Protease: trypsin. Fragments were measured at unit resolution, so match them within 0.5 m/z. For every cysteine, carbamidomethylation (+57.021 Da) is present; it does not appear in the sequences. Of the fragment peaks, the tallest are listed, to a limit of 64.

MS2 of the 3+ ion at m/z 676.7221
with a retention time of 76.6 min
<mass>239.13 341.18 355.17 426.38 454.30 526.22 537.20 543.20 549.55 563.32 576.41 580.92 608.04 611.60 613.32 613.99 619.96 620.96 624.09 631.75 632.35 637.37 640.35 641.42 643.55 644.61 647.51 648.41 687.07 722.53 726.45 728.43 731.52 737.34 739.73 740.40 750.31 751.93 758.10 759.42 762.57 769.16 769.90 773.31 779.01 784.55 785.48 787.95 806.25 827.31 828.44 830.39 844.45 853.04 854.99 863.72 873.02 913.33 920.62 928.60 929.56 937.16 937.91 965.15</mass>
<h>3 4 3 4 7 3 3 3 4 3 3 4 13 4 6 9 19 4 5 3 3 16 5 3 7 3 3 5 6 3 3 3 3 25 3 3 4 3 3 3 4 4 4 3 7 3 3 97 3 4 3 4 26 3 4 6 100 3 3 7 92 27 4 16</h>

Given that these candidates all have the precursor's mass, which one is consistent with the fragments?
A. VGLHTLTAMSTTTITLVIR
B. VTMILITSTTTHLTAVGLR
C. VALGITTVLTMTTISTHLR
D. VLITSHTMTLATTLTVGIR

It's C: VALGITTVLTMTTISTHLR. Looking at matched b and y ions, we get 3 for A, 1 for B, 16 for C and 4 for D.

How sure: 99%
Explained peaks: 341.18: b(4), 454.30: b(5), 526.22: y(4), 580.92: y(10)^2, 613.32: y(5), 619.96: y(17)^3, 637.37: y(11)^2, 726.45: y(6), 737.34: y(13)^2 or b(8)-18, 787.95: y(14)^2, 844.45: y(15)^2, 873.02: y(16)^2, 928.60: y(8), 929.56: y(17)^2, 965.15: y(18)^2